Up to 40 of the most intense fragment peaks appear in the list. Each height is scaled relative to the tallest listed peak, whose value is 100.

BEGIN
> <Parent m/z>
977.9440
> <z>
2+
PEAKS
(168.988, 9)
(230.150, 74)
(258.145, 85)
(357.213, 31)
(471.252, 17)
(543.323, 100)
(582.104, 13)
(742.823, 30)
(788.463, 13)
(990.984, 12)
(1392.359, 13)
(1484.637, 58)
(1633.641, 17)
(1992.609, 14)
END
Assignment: [+57.0215]-TVVNPSQANDM[+15.9949]SAYQEK
Reliability: unlikely, 35%
Measured neutral mass: 1953.873 Da
Ion assignments:
| m/z | ion |
|---|---|
| 1484.637 | y13 |
| 742.823 | y13++ |
| 258.145 | b2 +[+57.0215]-TV |
| 357.213 | b3 +V |
| 471.252 | b4 +N |
| 230.150 | a2 |

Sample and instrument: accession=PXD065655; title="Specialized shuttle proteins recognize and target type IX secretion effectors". The origin of the sample is Flavobacterium johnsoniae. Sample conditions: strain: CJ1827 (streptomycin-resistant derivative of ATCC 17061); material: cell lysate; medium: Casitone Yeast Extract (CYE); extract: anti-GFP co-immunoprecipitation after DSSO cross-linking. Digestion protease: trypsin. Measured on Q Exactive Plus. Where isotope peaks gave a fragment's charge, it was converted to its singly charged m/z.